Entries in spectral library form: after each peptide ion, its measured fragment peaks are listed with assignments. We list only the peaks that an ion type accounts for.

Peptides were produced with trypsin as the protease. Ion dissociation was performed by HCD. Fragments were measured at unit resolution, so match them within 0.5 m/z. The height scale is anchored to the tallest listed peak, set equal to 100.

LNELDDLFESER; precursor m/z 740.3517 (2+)
m=175.3 h=22 = y1
m=228.2 h=74 = b2
m=357.3 h=51 = b3
m=391.2 h=33 = y3
m=520.2 h=20 = y4
m=780.5 h=31 = y6
m=895.6 h=41 = y7
m=1010.7 h=100 = y8
m=1011.7 h=24 = y8 13C
m=1072.6 h=21 = b9-NH3
m=1123.9 h=71 = y9
m=1235.7 h=19 = y10-NH3
m=1252.9 h=47 = y10
Conf.: 99%